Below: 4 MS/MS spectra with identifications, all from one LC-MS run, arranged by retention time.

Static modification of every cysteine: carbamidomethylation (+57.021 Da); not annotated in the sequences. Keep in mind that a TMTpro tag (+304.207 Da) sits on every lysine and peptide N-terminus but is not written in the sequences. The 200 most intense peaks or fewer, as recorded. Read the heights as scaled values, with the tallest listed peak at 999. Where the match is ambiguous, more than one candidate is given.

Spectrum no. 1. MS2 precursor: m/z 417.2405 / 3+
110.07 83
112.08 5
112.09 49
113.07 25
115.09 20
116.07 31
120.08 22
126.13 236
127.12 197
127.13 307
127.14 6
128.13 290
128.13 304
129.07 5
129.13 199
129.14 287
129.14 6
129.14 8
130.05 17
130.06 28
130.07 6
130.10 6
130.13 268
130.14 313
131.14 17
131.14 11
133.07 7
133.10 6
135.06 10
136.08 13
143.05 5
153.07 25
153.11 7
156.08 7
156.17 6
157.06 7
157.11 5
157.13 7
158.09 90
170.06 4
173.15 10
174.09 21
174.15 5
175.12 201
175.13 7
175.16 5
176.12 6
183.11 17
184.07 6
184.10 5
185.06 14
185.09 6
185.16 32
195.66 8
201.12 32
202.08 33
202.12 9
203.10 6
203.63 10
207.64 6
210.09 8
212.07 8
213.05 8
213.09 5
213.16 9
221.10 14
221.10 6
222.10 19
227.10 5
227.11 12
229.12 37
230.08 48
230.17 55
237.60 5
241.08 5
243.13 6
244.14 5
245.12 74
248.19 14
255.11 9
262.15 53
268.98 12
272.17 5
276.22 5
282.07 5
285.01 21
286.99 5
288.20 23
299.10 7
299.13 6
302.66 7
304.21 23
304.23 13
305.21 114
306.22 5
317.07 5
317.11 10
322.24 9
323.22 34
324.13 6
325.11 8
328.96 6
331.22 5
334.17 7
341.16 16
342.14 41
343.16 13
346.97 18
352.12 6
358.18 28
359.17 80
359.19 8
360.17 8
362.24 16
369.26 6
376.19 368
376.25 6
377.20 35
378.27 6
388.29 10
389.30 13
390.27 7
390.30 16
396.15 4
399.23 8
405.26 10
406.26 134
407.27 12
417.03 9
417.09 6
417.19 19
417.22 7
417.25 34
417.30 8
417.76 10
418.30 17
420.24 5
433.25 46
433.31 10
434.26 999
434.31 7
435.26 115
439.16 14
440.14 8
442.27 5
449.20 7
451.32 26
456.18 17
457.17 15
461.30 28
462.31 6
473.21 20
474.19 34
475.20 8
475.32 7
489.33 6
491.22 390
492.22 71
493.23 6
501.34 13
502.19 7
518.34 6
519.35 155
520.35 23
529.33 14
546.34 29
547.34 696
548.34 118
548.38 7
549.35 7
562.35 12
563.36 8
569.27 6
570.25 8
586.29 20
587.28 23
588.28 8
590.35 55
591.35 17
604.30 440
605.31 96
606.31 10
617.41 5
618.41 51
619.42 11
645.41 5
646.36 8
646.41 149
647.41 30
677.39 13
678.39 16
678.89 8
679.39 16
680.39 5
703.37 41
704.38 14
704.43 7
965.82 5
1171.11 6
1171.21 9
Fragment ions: 175.12 -> y1, 262.15 -> y2, 376.19 -> y3, 491.22 -> y4, 604.30 -> y5, 302.66 -> y5 2+, 703.37 -> y6, 434.26 -> b1, 547.34 -> b2, 646.41 -> b3, 157.11 -> y1-H2O, 158.09 -> y1-NH3, 244.14 -> y2-H2O, 245.12 -> y2-NH3, 358.18 -> y3-H2O, 359.17 -> y3-NH3, 473.21 -> y4-H2O, 474.19 -> y4-NH3, 237.60 -> y4-NH3 2+, 586.29 -> y5-H2O, 587.28 -> y5-NH3, 529.33 -> b2-H2O, 406.26 -> a1, 519.35 -> a2, 618.41 -> a3, 174.09 -> internal NS-CO, 184.07 -> internal NS-H2O, 185.16 -> internal LV-CO, 201.12 -> internal LD-CO, 202.08 -> internal NS, 213.16 -> internal LV, 229.12 -> internal LD, 230.08 -> internal DN, 299.10 -> internal DNS-H2O, 317.11 -> internal DNS, 343.16 -> internal LDN, 112.09 -> Imm-R-NH3, 305.21 -> whole tag, 126.13 -> tag reporter, 127.12 -> tag reporter, 127.13 -> tag reporter, 127.14 -> tag reporter, 128.13 -> tag reporter, 128.13 -> tag reporter, 129.13 -> tag reporter, 129.14 -> tag reporter, 129.14 -> tag reporter, 129.14 -> tag reporter, 130.13 -> tag reporter, 130.14 -> tag reporter, 131.14 -> tag reporter, 131.14 -> tag reporter, 176.12 -> y1 isotope, 306.22 -> whole tag isotope, 359.19 -> y3-H2O isotope, 360.17 -> y3-NH3 isotope, 377.20 -> y3 isotope, 407.27 -> a1 isotope, 435.26 -> b1 isotope, 475.20 -> y4-NH3 isotope, 492.22 -> y4 isotope, 493.23 -> y4 2nd isotope, 520.35 -> a2 isotope, 548.34 -> b2 isotope, 549.35 -> b2 2nd isotope, 588.28 -> y5-NH3 isotope, 605.31 -> y5 isotope, 606.31 -> y5 2nd isotope, 619.42 -> a3 isotope, 647.41 -> b3 isotope, 704.38 -> y6 isotope
Top candidate: ELVLDNSR (confidence 99%)
Precursor mass error: -0.1 ppm; Order taken from the database: none

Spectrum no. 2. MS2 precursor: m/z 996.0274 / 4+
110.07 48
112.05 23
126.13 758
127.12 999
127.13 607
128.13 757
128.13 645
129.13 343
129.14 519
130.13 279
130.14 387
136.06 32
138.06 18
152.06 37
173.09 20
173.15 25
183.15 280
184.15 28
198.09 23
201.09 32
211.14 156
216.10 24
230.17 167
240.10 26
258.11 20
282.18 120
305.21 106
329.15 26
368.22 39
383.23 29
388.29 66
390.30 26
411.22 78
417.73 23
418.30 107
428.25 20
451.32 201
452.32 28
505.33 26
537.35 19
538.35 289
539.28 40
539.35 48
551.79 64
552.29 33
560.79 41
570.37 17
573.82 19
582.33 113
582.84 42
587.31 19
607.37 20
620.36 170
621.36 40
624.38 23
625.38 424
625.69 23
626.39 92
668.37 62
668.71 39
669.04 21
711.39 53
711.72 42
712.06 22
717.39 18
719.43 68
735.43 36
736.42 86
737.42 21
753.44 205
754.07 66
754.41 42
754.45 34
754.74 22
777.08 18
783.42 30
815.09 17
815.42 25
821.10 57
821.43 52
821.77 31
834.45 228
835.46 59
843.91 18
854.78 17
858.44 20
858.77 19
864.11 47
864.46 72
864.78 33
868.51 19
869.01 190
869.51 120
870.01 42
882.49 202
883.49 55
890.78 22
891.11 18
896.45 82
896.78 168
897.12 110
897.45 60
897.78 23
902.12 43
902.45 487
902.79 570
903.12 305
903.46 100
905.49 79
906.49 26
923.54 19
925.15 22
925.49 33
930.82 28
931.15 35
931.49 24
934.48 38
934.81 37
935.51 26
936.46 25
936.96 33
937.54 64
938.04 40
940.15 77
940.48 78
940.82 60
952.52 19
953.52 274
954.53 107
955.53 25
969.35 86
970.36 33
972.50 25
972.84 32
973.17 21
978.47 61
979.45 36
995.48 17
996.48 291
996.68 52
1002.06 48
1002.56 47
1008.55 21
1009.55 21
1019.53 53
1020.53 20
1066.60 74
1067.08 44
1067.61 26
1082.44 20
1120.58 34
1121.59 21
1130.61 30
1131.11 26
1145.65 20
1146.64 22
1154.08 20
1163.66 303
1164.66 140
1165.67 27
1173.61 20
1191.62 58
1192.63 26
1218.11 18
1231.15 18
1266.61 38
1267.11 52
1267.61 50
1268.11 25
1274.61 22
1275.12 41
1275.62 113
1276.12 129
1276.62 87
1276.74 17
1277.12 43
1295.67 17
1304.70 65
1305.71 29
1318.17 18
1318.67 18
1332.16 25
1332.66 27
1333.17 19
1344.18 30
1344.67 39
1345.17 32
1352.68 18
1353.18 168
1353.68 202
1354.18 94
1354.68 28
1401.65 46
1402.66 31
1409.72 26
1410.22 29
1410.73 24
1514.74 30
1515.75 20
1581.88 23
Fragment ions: 451.32 -> y1, 538.35 -> y2, 625.38 -> y3, 753.44 -> y4, 882.49 -> y5, 953.52 -> y6, 1163.66 -> y8, 582.33 -> y8 2+, 1276.74 -> y9, 418.30 -> b1, 505.33 -> b2, 620.36 -> b3, 719.43 -> b4, 834.45 -> b5, 905.49 -> b6, 1019.53 -> b7, 1120.58 -> b8, 1191.62 -> b9, 1304.70 -> b10, 869.01 -> b11 2+, 937.54 -> b12 2+, 1002.06 -> b13 2+, 668.37 -> b13 3+, 711.39 -> b14 3+, 1130.61 -> b15 2+, 754.07 -> b15 3+, 1231.15 -> b17 2+, 821.10 -> b17 3+, 1295.67 -> b18 2+, 864.11 -> b18 3+, 1353.18 -> b19 2+, 902.45 -> b19 3+, 1409.72 -> b20 2+, 940.15 -> b20 3+, 972.50 -> b21 3+, 607.37 -> y3-H2O, 735.43 -> y4-H2O, 736.42 -> y4-NH3, 368.22 -> y4-H2O 2+, 935.51 -> y6-H2O, 1145.65 -> y8-H2O, 1146.64 -> y8-NH3, 573.82 -> y8-NH3 2+, 1173.61 -> b9-H2O, 1344.18 -> b19-H2O 2+, 390.30 -> a1, 173.09 -> internal TA, 183.15 -> internal IP-CO, 198.09 -> internal NT-H2O, 201.09 -> internal AE, 211.14 -> internal IP, 216.10 -> internal NT, 240.10 -> internal EQ-H2O, 258.11 -> internal EQ, 282.18 -> internal PIA, 329.15 -> internal AEQ, 411.22 -> internal PIAE, 539.28 -> internal PIAEQ, 570.37 -> internal KH, 110.07 -> Imm-H, 305.21 -> whole tag, 126.13 -> tag reporter, 127.12 -> tag reporter, 127.13 -> tag reporter, 128.13 -> tag reporter, 128.13 -> tag reporter, 129.13 -> tag reporter, 129.14 -> tag reporter, 130.13 -> tag reporter, 130.14 -> tag reporter, 184.15 -> internal IP-CO isotope, 452.32 -> y1 isotope, 539.35 -> y2 isotope, 582.84 -> y8 2+ isotope, 621.36 -> b3 isotope, 626.39 -> y3 isotope, 668.71 -> b13 3+ isotope, 669.04 -> b13 3+ 2nd isotope, 711.72 -> b14 3+ isotope, 712.06 -> b14 3+ 2nd isotope, 737.42 -> y4-NH3 isotope, 754.41 -> b15 3+ isotope, 754.45 -> y4 isotope, 754.74 -> b15 3+ 2nd isotope, 821.43 -> b17 3+ isotope, 821.77 -> b17 3+ 2nd isotope, 835.46 -> b5 isotope, 869.51 -> b11 2+ isotope, 870.01 -> b11 2+ 2nd isotope, 883.49 -> y5 isotope, 902.79 -> b19 3+ isotope, 903.12 -> b19 3+ 2nd isotope, 903.46 -> b19 3+ 3rd isotope, 906.49 -> b6 isotope, 938.04 -> b12 2+ isotope, 940.48 -> b20 3+ isotope, 940.82 -> b20 3+ 2nd isotope, 954.53 -> y6 isotope, 955.53 -> y6 2nd isotope, 972.84 -> b21 3+ isotope, 973.17 -> b21 3+ 2nd isotope, 1002.56 -> b13 2+ isotope, 1020.53 -> b7 isotope, 1121.59 -> b8 isotope, 1131.11 -> b15 2+ isotope, 1164.66 -> y8 isotope, 1165.67 -> y8 2nd isotope, 1192.63 -> b9 isotope, 1305.71 -> b10 isotope, 1344.67 -> b19-H2O 2+ isotope, 1345.17 -> b19-H2O 2+ 2nd isotope, 1353.68 -> b19 2+ isotope, 1354.18 -> b19 2+ 2nd isotope, 1354.68 -> b19 2+ 3rd isotope, 1410.22 -> b20 2+ isotope, 1410.73 -> b20 2+ 2nd isotope
Top candidate: LSDVDANTAIKHEEQSNEDIPIAEQSSK (confidence 99%)
Precursor mass error: +0.2 ppm; Order taken from the database: S16-N17

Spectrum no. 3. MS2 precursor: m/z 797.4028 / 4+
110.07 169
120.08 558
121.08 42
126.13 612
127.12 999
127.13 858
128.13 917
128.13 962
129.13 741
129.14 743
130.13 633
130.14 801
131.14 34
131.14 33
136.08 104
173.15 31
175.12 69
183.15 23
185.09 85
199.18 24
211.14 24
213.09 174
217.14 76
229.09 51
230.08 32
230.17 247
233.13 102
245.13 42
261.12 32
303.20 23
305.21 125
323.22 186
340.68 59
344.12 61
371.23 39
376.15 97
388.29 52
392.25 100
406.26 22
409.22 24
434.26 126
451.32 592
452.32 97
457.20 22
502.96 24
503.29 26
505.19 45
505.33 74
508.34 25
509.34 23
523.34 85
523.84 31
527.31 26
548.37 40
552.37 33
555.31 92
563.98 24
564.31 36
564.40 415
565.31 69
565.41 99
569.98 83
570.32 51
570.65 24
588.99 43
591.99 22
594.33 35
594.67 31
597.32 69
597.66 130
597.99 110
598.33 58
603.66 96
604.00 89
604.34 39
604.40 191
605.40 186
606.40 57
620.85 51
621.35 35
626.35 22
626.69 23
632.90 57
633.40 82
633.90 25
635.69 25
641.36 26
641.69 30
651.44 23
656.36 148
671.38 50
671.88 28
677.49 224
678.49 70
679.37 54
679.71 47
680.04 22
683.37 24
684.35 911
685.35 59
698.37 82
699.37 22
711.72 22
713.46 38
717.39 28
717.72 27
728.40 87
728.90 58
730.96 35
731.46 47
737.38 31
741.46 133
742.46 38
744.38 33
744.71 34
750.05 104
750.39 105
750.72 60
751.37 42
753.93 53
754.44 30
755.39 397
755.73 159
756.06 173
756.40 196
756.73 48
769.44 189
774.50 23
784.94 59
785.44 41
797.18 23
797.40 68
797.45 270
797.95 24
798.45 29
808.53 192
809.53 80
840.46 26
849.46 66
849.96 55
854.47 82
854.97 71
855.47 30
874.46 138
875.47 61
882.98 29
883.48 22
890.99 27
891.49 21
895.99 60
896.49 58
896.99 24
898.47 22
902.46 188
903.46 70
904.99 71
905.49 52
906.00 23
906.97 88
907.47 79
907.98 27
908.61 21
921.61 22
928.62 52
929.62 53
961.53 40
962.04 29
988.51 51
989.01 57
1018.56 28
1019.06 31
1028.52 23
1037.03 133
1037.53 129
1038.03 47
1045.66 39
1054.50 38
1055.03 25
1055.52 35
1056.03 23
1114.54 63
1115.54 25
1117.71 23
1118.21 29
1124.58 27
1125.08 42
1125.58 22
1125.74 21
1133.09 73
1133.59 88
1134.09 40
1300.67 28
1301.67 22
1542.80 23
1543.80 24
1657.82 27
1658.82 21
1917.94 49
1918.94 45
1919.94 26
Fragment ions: 175.12 -> y1, 409.22 -> y3, 565.31 -> y5, 751.37 -> y7, 620.85 -> y9 2+, 671.38 -> y10 2+, 728.40 -> y11 2+, 784.94 -> y12 2+, 849.46 -> y13 2+, 906.97 -> y14 2+, 988.51 -> y15 2+, 1037.03 -> y16 2+, 434.26 -> b1, 597.32 -> b2, 698.37 -> b3, 755.39 -> b4, 902.46 -> b5, 1114.54 -> b7, 840.46 -> y13-H2O 2+, 898.47 -> y14-NH3 2+, 1028.52 -> y16-NH3 2+, 737.38 -> b4-H2O, 406.26 -> a1, 874.46 -> a5, 376.15 -> internal DPY, 505.19 -> internal PYDE, 120.08 -> Imm-F, 136.08 -> Imm-Y, 305.21 -> whole tag, 126.13 -> tag reporter, 127.12 -> tag reporter, 127.13 -> tag reporter, 128.13 -> tag reporter, 128.13 -> tag reporter, 129.13 -> tag reporter, 129.14 -> tag reporter, 130.13 -> tag reporter, 130.14 -> tag reporter, 131.14 -> tag reporter, 131.14 -> tag reporter, 121.08 -> Imm-F isotope, 621.35 -> y9 2+ isotope, 671.88 -> y10 2+ isotope, 699.37 -> b3 isotope, 728.90 -> y11 2+ isotope, 756.40 -> b4 isotope, 785.44 -> y12 2+ isotope, 849.96 -> y13 2+ isotope, 875.47 -> a5 isotope, 903.46 -> b5 isotope, 907.47 -> y14 2+ isotope, 907.98 -> y14 2+ 2nd isotope, 989.01 -> y15 2+ isotope, 1037.53 -> y16 2+ isotope, 1038.03 -> y16 2+ 2nd isotope, 1115.54 -> b7 isotope
Top candidate: EYTGFPDPYDELNTGKGEGVAYR (confidence 99%)
Precursor mass error: +0.6 ppm; Order taken from the database: P6-D7, G15-K16, G17-E18, G19-V20, A21-Y22

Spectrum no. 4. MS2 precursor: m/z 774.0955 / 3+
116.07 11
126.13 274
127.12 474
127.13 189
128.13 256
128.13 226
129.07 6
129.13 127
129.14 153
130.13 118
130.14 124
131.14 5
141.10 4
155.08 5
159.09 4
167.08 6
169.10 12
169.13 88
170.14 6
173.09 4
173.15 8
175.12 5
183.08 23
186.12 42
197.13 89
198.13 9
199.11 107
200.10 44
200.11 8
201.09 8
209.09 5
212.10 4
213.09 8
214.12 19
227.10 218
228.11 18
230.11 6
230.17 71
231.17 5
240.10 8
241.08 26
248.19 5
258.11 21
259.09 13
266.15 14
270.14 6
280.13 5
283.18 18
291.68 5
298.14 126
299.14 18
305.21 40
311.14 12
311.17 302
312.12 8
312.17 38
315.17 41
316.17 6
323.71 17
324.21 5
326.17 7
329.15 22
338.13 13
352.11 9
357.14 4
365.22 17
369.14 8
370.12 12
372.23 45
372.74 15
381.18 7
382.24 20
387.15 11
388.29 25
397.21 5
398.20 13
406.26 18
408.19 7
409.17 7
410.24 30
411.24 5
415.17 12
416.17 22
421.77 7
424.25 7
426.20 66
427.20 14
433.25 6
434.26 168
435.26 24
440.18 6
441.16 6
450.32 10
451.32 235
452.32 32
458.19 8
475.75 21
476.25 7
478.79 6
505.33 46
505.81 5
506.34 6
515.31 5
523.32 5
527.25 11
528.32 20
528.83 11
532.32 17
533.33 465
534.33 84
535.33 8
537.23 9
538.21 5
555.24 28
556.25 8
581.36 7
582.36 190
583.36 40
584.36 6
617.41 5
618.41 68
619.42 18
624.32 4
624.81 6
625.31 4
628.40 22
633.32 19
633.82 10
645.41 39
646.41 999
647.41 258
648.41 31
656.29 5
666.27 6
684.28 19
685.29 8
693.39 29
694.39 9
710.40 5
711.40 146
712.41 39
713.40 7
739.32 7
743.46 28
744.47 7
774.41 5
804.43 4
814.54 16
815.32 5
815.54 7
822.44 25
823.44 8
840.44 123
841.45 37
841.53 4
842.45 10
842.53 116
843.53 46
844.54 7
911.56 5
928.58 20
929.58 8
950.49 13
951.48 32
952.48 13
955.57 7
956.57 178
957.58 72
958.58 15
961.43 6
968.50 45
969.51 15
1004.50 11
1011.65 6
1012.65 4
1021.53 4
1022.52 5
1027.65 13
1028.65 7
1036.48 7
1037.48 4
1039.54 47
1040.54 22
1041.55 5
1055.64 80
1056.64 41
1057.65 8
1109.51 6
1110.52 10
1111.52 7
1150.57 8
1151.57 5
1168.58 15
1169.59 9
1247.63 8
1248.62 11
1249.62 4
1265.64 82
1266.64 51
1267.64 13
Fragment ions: 451.32 -> y1, 582.36 -> y2, 291.68 -> y2 2+, 711.40 -> y3, 840.44 -> y4, 968.50 -> y5, 1039.54 -> y6, 1168.58 -> y7, 1265.64 -> y8, 633.32 -> y8 2+, 434.26 -> b1, 533.33 -> b2, 646.41 -> b3, 743.46 -> b4, 842.53 -> b5, 956.57 -> b6, 1055.64 -> b7, 693.39 -> y3-H2O, 822.44 -> y4-H2O, 950.49 -> y5-H2O, 951.48 -> y5-NH3, 475.75 -> y5-H2O 2+, 1021.53 -> y6-H2O, 1022.52 -> y6-NH3, 1150.57 -> y7-H2O, 1247.63 -> y8-H2O, 1248.62 -> y8-NH3, 624.32 -> y8-H2O 2+, 624.81 -> y8-NH3 2+, 515.31 -> b2-H2O, 628.40 -> b3-H2O, 406.26 -> a1, 505.33 -> a2, 618.41 -> a3, 814.54 -> a5, 928.58 -> a6, 1027.65 -> a7, 169.13 -> internal PV-CO, 173.09 -> internal EA-CO, 183.08 -> internal EA-H2O, 186.12 -> internal VN-CO, 197.13 -> internal PV, 199.11 -> internal PE-CO, 200.10 -> internal AQ, 201.09 -> internal EA, 209.09 -> internal PE-H2O, 214.12 -> internal VN, 227.10 -> internal PE, 230.11 -> internal QE-CO, 240.10 -> internal QE-H2O, 241.08 -> internal EE-H2O, 258.11 -> internal QE, 259.09 -> internal EE, 280.13 -> internal PEA-H2O, 298.14 -> internal PEA, 311.14 -> internal EAQ-H2O, 311.17 -> internal PVN, 326.17 -> internal VPE, 329.15 -> internal EAQ, 369.14 -> internal QEE-H2O, 387.15 -> internal QEE, 397.21 -> internal VPEA, 410.24 -> internal PVNV, 424.25 -> internal IPVN, 426.20 -> internal PEAQ, 458.19 -> internal EAQE, 555.24 -> internal PEAQE, 684.28 -> internal PEAQEE, 305.21 -> whole tag, 126.13 -> tag reporter, 127.12 -> tag reporter, 127.13 -> tag reporter, 128.13 -> tag reporter, 128.13 -> tag reporter, 129.13 -> tag reporter, 129.14 -> tag reporter, 130.13 -> tag reporter, 130.14 -> tag reporter, 131.14 -> tag reporter, 170.14 -> internal PV-CO isotope, 198.13 -> internal PV isotope, 200.11 -> internal PE-CO isotope, 228.11 -> internal PE isotope, 299.14 -> internal PEA isotope, 312.17 -> internal PVN isotope, 411.24 -> internal PVNV isotope, 427.20 -> internal PEAQ isotope, 435.26 -> b1 isotope, 452.32 -> y1 isotope, 476.25 -> y5-H2O 2+ isotope, 506.34 -> a2 isotope, 534.33 -> b2 isotope, 535.33 -> b2 2nd isotope, 556.25 -> internal PEAQE isotope, 583.36 -> y2 isotope, 619.42 -> a3 isotope, 625.31 -> y8-NH3 2+ isotope, 633.82 -> y8 2+ isotope, 647.41 -> b3 isotope, 648.41 -> b3 2nd isotope, 685.29 -> internal PEAQEE isotope, 694.39 -> y3-H2O isotope, 712.41 -> y3 isotope, 713.40 -> y3 2nd isotope, 744.47 -> b4 isotope, 815.54 -> a5 isotope, 823.44 -> y4-H2O isotope, 841.45 -> y4 isotope, 842.45 -> y4 2nd isotope, 843.53 -> b5 isotope, 844.54 -> b5 2nd isotope, 929.58 -> a6 isotope, 952.48 -> y5-NH3 isotope, 957.58 -> b6 isotope, 958.58 -> b6 2nd isotope, 969.51 -> y5 isotope, 1028.65 -> a7 isotope, 1040.54 -> y6 isotope, 1041.55 -> y6 2nd isotope, 1056.64 -> b7 isotope, 1057.65 -> b7 2nd isotope, 1151.57 -> y7-H2O isotope, 1169.59 -> y7 isotope, 1249.62 -> y8-NH3 isotope, 1266.64 -> y8 isotope, 1267.64 -> y8 2nd isotope
Top candidate: EVIPVNVPEAQEEMK (confidence 99%)
Precursor mass error: +0.2 ppm; Order taken from the database: none

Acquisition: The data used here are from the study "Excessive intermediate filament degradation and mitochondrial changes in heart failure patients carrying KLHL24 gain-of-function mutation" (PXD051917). The analysed material came from Homo sapiens. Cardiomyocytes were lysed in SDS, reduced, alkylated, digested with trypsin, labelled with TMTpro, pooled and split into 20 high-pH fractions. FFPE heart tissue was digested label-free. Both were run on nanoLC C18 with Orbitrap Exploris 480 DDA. Protease: trypsin. Instrument: Orbitrap Exploris 480; fragmentation: HCD.